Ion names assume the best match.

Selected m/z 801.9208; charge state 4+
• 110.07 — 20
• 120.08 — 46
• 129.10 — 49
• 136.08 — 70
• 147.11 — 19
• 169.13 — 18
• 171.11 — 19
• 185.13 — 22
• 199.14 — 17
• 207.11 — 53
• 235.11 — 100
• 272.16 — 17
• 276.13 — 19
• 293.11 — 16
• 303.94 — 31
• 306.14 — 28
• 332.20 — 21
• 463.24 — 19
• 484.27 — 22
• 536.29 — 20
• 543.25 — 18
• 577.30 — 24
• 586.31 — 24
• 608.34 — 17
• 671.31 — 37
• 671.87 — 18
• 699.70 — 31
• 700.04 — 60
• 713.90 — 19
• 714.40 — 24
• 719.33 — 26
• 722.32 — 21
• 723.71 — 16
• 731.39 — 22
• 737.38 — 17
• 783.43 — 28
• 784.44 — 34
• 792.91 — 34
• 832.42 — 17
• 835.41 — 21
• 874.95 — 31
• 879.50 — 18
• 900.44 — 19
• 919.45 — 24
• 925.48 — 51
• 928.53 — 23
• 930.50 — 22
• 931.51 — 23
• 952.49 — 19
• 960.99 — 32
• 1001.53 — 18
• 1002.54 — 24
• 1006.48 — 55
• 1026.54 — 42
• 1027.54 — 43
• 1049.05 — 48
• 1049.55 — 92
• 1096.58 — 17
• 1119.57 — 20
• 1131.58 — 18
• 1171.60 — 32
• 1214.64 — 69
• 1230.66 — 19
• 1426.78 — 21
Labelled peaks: 147.11 = y1 | 536.29 = y5 | 1214.64 = y12 | 671.87 = y13²⁺ | 737.38 = y14²⁺ | 874.95 = y16²⁺ | 925.48 = y17²⁺ | 960.99 = y18²⁺ | 171.11 = b2 | 272.16 = b3 | 879.50 = b9 | 1171.60 = b11 | 586.31 = b11²⁺ | 129.10 = y1-H2O | 792.91 = y15-NH3²⁺ | 952.49 = y18-NH3²⁺ | 577.30 = b11-H2O²⁺ | 120.08 = Imm-F | 136.08 = Imm-Y
Proposed sequence: IGTPPKEGVYELATFQMKPGGPALWGNAFK
P(correct): 90%
Mods: none
Precursor error: +2.0 ppm
Cleavages seen: 12 of 29
Protein: Protein NipSnap homolog 3B (Nipsnap3b, Q9CQE1)
Observed mass: 3203.654 Da
Order not fixed by the main ion series: I1-G2, P4-V9, Y10-E11, F15-Q16, P19-W25, G26-F29
Probable second peptide in the scan: AIFMIPTNPPPTFR, charge 2, m/z 801.43; its peaks: 185.13 = b2 | 332.20 = b3 | 463.24 = b4 | 714.40 = y6 | 1026.54 = y9

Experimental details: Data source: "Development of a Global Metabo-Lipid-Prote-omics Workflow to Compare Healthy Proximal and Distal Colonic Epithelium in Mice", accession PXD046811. This sample is of Mus musculus origin. The sample: genotype: wild type; health: healthy. Enzyme used for proteolysis: trypsin. Note that the data were acquired on Q Exactive HF-X with HCD fragmentation.